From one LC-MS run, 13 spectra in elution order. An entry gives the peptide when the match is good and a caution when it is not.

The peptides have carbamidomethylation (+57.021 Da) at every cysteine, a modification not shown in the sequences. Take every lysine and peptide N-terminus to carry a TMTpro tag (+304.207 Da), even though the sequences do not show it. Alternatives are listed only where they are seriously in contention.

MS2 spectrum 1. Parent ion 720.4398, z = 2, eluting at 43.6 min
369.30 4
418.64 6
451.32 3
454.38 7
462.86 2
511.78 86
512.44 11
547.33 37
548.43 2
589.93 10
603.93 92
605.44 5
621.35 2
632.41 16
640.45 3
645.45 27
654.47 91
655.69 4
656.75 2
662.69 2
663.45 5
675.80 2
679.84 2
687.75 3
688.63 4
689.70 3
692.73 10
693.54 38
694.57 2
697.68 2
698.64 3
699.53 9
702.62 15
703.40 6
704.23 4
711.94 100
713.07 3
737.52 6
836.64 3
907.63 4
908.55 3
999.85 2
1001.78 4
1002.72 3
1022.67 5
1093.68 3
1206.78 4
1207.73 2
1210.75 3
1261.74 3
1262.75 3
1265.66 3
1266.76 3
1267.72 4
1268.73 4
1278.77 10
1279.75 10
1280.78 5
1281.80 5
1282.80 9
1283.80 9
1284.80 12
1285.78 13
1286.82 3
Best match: KVADALTN - near certain, 99%
Formula: C51[13C]14H112N12[15N]4O19 | Precursor error: +0.7 ppm | Residues the ladder does not order: none
Fragment matches: 737.52 (b1), 836.64 (b2), 907.63 (b3), 1022.67 (b4), 511.78 (b4^2), 1093.68 (b5), 547.33 (b5^2), 1206.78 (b6), 603.93 (b6^2), 654.47 (b7^2), 645.45 (b7-18^2), 1279.75 (a7), 1207.73 (b6 isotope)

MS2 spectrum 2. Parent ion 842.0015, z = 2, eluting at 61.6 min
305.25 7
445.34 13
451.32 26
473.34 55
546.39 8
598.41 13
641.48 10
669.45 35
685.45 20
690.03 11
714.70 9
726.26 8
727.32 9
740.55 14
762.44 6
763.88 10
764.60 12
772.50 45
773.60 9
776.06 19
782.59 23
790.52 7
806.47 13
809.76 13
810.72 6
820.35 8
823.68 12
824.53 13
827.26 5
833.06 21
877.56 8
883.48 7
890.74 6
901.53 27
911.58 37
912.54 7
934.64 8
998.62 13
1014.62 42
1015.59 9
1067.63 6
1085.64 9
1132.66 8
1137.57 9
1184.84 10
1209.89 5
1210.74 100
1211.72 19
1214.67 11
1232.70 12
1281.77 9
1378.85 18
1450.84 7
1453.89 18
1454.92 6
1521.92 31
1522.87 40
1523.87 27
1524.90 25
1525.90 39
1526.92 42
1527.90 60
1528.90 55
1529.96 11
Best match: PAPVLESSFK - near certain, 99%
Formula: C66[13C]14H129N13[15N]4O21 | Precursor error: -0.9 ppm | Residues the ladder does not order: P3-V4
Fragment matches: 451.32 (y1), 598.41 (y2), 685.45 (y3), 772.50 (y4), 901.53 (y5), 1014.62 (y6), 1210.74 (y8), 1281.77 (y9), 473.34 (b2), 669.45 (b4), 782.59 (b5), 911.58 (b6), 998.62 (b7), 1085.64 (b8), 1232.70 (b9), 883.48 (y5-18), 764.60 (b5-18), 1067.63 (b8-18), 1214.67 (b9-18), 445.34 (a2), 641.48 (a4 or y9^2), 833.06 (precursor-18^2), 773.60 (y4 isotope), 912.54 (b6 isotope), 1015.59 (y6 isotope), 1211.72 (y8 isotope)

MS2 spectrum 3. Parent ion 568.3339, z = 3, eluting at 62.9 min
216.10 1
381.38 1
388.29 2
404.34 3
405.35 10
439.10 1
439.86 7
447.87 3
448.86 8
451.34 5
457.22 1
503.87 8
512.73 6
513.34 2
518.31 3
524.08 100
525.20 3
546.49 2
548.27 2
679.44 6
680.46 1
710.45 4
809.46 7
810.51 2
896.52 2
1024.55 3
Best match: LYEVSQLKD - very likely, 90%
Formula: C65[13C]14H129N13[15N]4O23 | Precursor error: +0.0 ppm | Residues the ladder does not order: L1-E3, L7-K8
Fragment matches: 679.44 (y3), 404.34 (y4^2), 447.87 (y5^2), 710.45 (b3), 809.46 (b4), 405.35 (b4^2), 896.52 (b5), 448.86 (b5^2), 1024.55 (b6), 512.73 (b6^2), 524.08 (b8^3), 548.27 (y2-18), 439.86 (b5-18^2), 503.87 (b6-18^2), 680.46 (y3 isotope), 810.51 (b4 isotope)

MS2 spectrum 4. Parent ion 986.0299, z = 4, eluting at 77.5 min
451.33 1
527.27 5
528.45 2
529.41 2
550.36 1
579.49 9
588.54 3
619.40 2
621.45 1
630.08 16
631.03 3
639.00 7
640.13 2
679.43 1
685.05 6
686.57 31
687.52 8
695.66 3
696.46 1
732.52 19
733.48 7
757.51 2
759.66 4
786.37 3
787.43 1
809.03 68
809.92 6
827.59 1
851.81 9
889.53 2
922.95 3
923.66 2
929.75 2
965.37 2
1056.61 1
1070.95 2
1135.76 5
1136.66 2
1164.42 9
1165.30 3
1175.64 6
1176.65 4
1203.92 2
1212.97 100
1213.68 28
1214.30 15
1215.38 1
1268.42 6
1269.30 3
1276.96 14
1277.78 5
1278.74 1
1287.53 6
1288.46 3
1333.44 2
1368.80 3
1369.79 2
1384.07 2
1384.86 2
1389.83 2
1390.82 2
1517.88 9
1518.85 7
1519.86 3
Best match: VTNLPCSVTLQPGPEDAGKPCGIDFEVK - near certain, 99%
Formula: C155[13C]21H285N37[15N]6O53S2 | Precursor error: +0.2 ppm | Residues the ladder does not order: V1-L4, P5-V8, P14-K19, P20-K28
Fragment matches: 1368.80 (y9), 685.05 (y9^2), 1135.76 (y15^2), 1164.42 (y16^2), 1212.97 (y17^2), 809.03 (y17^3), 1276.96 (y18^2), 851.81 (y18^3), 1333.44 (y19^2), 1384.07 (y20^2), 732.52 (b4), 1175.64 (b8), 1389.83 (b10), 1517.88 (b11), 1287.53 (b19^2), 630.08 (b9-18^2), 733.48 (b4 isotope), 1176.65 (b8 isotope), 1369.79 (y9 isotope), 1390.82 (b10 isotope), 1518.85 (b11 isotope)

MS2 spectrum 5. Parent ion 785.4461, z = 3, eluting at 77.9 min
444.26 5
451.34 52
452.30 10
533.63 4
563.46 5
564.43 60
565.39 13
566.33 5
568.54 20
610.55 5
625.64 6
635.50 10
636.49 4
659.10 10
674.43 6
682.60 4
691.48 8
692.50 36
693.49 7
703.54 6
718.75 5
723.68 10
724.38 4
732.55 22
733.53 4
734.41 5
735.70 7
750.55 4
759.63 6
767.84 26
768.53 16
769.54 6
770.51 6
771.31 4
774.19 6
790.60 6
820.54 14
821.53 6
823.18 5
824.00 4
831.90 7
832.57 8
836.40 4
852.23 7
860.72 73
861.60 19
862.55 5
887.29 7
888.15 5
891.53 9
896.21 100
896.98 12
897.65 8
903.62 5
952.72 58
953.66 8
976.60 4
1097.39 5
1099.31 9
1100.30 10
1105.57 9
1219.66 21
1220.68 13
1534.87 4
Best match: SVSLVADENPFAQGALK - near certain, 99%
Formula: C93[13C]14H174N22[15N]4O32 | Precursor error: +1.1 ppm | Residues the ladder does not order: S1-L4, A6-D7
Fragment matches: 451.34 (y1), 564.43 (y2), 635.50 (y3), 692.50 (y4), 820.54 (y5), 891.53 (y6), 568.54 (y8^2), 691.48 (b4), 790.60 (b5), 976.60 (b7), 1105.57 (b8), 1219.66 (b9), 610.55 (b9^2), 659.10 (b10^2), 732.55 (b11^2), 1534.87 (b12), 767.84 (b12^2), 860.72 (b14^2), 896.21 (b15^2), 952.72 (b16^2), 723.68 (b11-18^2), 452.30 (y1 isotope), 565.39 (y2 isotope), 636.49 (y3 isotope), 693.49 (y4 isotope), 821.53 (y5 isotope), 1220.68 (b9 isotope)

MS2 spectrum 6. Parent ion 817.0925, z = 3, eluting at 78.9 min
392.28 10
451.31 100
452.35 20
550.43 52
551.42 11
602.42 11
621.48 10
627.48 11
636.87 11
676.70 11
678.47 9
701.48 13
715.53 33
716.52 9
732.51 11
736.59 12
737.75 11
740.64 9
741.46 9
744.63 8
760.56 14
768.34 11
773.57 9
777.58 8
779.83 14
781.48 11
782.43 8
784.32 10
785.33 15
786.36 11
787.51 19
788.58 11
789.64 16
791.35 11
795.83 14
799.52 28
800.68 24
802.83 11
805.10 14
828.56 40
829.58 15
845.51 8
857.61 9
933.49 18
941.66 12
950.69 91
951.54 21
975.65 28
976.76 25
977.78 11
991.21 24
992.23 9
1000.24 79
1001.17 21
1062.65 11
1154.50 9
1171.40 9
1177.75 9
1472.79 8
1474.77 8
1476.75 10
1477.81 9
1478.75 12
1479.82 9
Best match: SPLIIFSDCDM(+15.99)NN(+0.98)AVK - very likely, 90%; SPLIIFSDCDM(+15.99)N(+0.98)NAVK - long shot, 10%
The site of the modification is ambiguous.
Formula: C94[13C]14H175N21[15N]4O34S2 | Precursor error: +1.3 ppm | Residues the ladder does not order: P2-L3, C9-N12
Fragment matches, taking the likeliest candidate: 451.31 (y1), 550.43 (y2), 621.48 (y3), 736.59 (y4), 636.87 (y8^2), 1474.77 (y10), 392.28 (b1), 602.42 (b3), 715.53 (b4), 828.56 (b5), 975.65 (b6), 1062.65 (b7), 1177.75 (b8), 857.61 (b12^2), 950.69 (b14^2), 1000.24 (b15^2), 941.66 (b14-18^2), 991.21 (b15-18^2), 452.35 (y1 isotope), 551.42 (y2 isotope), 716.52 (b4 isotope), 829.58 (b5 isotope)

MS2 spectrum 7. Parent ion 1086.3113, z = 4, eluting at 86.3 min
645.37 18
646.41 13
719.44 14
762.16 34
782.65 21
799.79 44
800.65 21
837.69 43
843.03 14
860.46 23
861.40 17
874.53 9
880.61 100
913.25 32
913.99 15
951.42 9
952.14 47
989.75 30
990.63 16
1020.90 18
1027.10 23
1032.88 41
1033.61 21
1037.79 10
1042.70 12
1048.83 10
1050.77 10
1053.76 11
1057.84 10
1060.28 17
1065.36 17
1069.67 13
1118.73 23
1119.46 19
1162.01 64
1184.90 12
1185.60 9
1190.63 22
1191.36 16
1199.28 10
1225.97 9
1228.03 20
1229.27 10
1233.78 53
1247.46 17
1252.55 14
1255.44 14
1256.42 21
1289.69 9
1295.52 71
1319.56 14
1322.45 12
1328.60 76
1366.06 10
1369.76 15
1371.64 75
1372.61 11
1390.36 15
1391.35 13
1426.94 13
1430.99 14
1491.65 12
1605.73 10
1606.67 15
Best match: KPLNFQNLPEHLDQLLQVDN(+0.98)EEEESQGQVEGR - long shot, 25%; KPLNFQN(+0.98)LPEHLDQLLQVDNEEEESQGQVEGR - long shot, 15%; KPLN(+0.98)FQNLPEHLDQLLQVDNEEEESQGQVEGR - long shot, 15%; KPLNFQNLPEHLDQ(+0.98)LLQVDNEEEESQGQVEGR - long shot, 10%
The site of the modification is ambiguous.
Fragment matches, taking the likeliest candidate: 645.37 (y6), 860.46 (y8), 1118.73 (y10), 1247.46 (y11), 1491.65 (y13), 1606.67 (y14), 782.65 (b8^2), 1020.90 (b12^2), 1255.44 (b16^2), 1319.56 (b17^2), 913.25 (b18^3), 1032.88 (b21^3), 1162.01 (b24^3), 1233.78 (b26^3), 989.75 (y9 or b20^3), 1390.36 (y24^2 or b31^3)

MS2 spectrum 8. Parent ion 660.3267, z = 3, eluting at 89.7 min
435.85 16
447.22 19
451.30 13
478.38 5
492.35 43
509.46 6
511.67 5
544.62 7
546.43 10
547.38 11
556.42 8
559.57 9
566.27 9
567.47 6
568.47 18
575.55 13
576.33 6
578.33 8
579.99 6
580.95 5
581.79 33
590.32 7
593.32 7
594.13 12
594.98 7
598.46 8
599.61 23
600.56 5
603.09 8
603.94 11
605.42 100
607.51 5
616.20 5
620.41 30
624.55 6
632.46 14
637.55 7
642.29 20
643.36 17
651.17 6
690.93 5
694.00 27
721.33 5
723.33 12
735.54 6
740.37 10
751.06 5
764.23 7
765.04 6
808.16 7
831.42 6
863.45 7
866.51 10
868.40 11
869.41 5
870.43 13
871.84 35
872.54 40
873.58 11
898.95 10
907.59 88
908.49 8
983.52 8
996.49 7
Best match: M(+15.99)AAEFIQQFNNQAF - very likely, 90%
Formula: C83[13C]7H132N20[15N]2O26S | Precursor error: +0.2 ppm | Residues the ladder does not order: M1-E4, N10-Q12
Fragment matches: 593.32 (y5), 740.37 (y6), 868.40 (y7), 996.49 (y8), 723.33 (b4), 870.43 (b5), 983.52 (b6), 492.35 (b6^2), 556.42 (b7^2), 620.41 (b8^2), 694.00 (b9^2), 871.84 (b12^2), 907.59 (b13^2), 547.38 (b7-18^2), 566.27 (a3), 869.41 (y7 isotope)

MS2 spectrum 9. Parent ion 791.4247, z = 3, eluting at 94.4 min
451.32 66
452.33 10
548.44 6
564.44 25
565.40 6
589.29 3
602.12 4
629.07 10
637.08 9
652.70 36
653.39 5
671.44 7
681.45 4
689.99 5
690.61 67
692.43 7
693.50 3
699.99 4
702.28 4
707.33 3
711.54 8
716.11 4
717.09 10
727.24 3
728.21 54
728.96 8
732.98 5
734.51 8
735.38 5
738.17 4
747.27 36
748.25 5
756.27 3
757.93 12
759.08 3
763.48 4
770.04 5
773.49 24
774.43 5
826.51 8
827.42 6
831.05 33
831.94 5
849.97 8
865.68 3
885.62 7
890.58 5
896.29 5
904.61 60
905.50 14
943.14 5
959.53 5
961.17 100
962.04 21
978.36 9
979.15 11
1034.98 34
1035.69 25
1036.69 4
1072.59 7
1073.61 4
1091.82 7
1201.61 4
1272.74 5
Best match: FENTYIEACLDFIK selected as M+1 - very likely, 90%
Formula: C97[13C]14H169N19[15N]4O31S | Residues the ladder does not order: F1-Y5
Fragment matches: 451.32 (y1), 564.44 (y2), 711.54 (y3), 826.51 (y4), 959.53 (b5), 1072.59 (b6), 1201.61 (b7), 1272.74 (b8), 637.08 (b8^2), 717.09 (b9^2), 773.49 (b10^2), 831.05 (b11^2), 904.61 (b12^2), 961.17 (b13^2), 565.40 (y2 isotope), 1073.61 (b6 isotope)

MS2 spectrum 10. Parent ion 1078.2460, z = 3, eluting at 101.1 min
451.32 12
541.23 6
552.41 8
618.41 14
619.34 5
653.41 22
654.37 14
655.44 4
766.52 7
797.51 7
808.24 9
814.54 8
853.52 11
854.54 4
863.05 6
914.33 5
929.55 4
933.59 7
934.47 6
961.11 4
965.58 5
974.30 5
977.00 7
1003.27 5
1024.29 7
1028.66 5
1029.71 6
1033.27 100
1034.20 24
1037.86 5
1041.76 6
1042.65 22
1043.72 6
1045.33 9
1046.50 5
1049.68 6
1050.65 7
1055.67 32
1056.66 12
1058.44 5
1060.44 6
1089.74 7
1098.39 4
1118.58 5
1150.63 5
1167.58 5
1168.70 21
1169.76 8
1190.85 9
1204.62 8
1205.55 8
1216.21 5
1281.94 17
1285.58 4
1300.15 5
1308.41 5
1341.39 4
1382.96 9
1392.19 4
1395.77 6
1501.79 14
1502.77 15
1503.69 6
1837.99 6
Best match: ISIPVDISDSDM(+15.99)MLNIIN(+0.98)SSITTK - likely, 75%; ISIPVDISDSDMM(+15.99)LNIIN(+0.98)SSITTK - long shot, 20%
The site of the modification is ambiguous.
Fragment matches, taking the likeliest candidate: 451.32 (y1), 552.41 (y2), 653.41 (y3), 766.52 (y4), 853.52 (y5), 1055.67 (y7), 1168.70 (y8), 1395.77 (y10), 1308.41 (y21^2), 618.41 (b3), 814.54 (b5), 929.55 (b6), 1042.65 (b7), 863.05 (b13^2), 1837.99 (b14), 1033.27 (b16^2), 1089.74 (b17^2), 1190.85 (b19^2), 1341.39 (b22^2), 1150.63 (y8-18), 1382.96 (b23-18^2), 1281.94 (b21-18^2 or y9), 619.34 (b3 isotope), 854.54 (y5 isotope), 1043.72 (b7 isotope), 1056.66 (y7 isotope), 1169.76 (y8 isotope)

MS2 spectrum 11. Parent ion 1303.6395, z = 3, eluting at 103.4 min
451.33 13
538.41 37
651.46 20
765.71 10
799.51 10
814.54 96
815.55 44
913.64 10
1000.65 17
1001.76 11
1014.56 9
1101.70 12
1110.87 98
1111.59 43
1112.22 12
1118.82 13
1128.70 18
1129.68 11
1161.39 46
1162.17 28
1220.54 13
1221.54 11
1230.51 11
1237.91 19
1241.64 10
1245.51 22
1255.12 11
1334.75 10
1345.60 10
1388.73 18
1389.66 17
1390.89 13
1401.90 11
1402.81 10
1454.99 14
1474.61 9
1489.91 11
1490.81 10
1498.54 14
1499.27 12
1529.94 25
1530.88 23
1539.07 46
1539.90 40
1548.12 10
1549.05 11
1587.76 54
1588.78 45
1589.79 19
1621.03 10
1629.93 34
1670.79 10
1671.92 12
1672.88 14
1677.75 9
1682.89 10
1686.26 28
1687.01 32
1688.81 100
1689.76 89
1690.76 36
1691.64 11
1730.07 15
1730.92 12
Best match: AM(+15.99)FESQSEDELTPFDMSIQ(+0.98)CIQSVYISK - toss-up, 60%; AM(+15.99)FESQSEDELTPFDMSIQCIQSVYISK selected as M+1 - long shot, 30%
Either deamidation, or the instrument picked a heavier isotope.
Fragment matches, taking the likeliest candidate: 451.33 (y1), 538.41 (y2), 651.46 (y3), 814.54 (y4), 913.64 (y5), 1000.65 (y6), 1128.70 (y7), 1241.64 (y8), 1401.90 (y9), 1530.88 (y10), 1730.92 (y12), 1110.87 (y16^2), 1161.39 (y17^2), 799.51 (b4), 1014.56 (b6), 1101.70 (b7), 1230.51 (b8), 1345.60 (b9), 1474.61 (b10), 1587.76 (b11), 1688.81 (b12), 1334.75 (b20^2), 1548.12 (b24^2), 1629.93 (b25^2), 1686.26 (b26^2), 1730.07 (b27^2), 1670.79 (b12-18), 1489.91 (b23-18^2), 815.55 (y4 isotope), 1001.76 (y6 isotope), 1129.68 (y7 isotope), 1402.81 (y9 isotope), 1588.78 (b11 isotope), 1689.76 (b12 isotope)

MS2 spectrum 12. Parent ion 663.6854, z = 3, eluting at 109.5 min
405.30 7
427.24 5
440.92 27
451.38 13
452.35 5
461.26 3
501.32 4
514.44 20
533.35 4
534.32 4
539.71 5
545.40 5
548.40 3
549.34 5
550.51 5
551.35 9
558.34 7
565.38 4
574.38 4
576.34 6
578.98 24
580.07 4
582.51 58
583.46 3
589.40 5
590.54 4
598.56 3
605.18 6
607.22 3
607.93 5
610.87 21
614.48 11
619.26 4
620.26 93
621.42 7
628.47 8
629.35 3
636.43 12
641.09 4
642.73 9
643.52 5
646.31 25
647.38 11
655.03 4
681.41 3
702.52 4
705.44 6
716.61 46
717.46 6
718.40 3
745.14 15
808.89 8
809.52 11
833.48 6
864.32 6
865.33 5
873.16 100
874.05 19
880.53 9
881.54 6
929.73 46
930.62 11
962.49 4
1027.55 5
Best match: AGTFQAFEQFGQQLL - very likely, 90%
Formula: C86[13C]7H138N20[15N]2O26 | Precursor error: +0.8 ppm | Residues the ladder does not order: A1-F4
Fragment matches: 501.32 (y4), 558.34 (y5), 705.44 (y6), 833.48 (y7), 962.49 (y8), 681.41 (b4), 809.52 (b5), 880.53 (b6), 440.92 (b6^2), 1027.55 (b7), 514.44 (b7^2), 578.98 (b8^2), 642.73 (b9^2), 716.61 (b10^2), 745.14 (b11^2), 808.89 (b12^2), 873.16 (b13^2), 929.73 (b14^2), 881.54 (b6 isotope)

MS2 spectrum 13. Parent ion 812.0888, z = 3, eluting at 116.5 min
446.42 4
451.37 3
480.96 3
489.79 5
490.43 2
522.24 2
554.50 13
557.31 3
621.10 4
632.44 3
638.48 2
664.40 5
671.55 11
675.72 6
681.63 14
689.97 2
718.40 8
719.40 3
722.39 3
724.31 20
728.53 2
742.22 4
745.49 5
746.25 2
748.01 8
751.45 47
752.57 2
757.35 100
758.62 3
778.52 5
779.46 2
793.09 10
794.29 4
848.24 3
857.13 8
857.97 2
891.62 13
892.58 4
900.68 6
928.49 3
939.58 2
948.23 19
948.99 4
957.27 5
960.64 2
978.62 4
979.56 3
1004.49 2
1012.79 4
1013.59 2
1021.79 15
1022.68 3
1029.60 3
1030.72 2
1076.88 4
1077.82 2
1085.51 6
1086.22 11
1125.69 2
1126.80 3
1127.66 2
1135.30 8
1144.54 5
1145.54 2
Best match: LFVGGLSFDTNEQSLEQVF - very likely, 90%
Formula: C105[13C]7H169N23[15N]2O35 | Precursor error: +2.3 ppm | Residues the ladder does not order: L1-V3, D9-T10, N11-E12, S14-L15, Q17-F19
Fragment matches: 522.24 (y4), 722.39 (y6), 664.40 (b3), 778.52 (b5), 891.62 (b6), 978.62 (b7), 1125.69 (b8), 671.55 (b10^2), 793.09 (b12^2), 1021.79 (b16^2), 960.64 (b7-18), 948.23 (b15-18^2), 779.46 (b5 isotope), 892.58 (b6 isotope)

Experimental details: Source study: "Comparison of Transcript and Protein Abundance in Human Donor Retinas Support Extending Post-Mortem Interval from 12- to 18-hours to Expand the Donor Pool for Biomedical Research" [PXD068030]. The sample was sourced from Homo sapiens. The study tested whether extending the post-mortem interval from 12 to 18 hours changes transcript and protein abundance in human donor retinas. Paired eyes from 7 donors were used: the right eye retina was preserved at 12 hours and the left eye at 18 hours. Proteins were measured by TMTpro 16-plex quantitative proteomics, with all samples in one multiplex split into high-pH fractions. Conditions of this sample: material: retina (macular punch inferior to fovea); mixed in multiplex: post-mortem interval 12 h and 18 h, 7 donors; fraction: high pH fraction 29% acetonitrile. Cleavage enzyme: trypsin. Mass spectrometer Orbitrap Eclipse, fragmentation CID. Expect fragment mass errors of up to 0.5 m/z.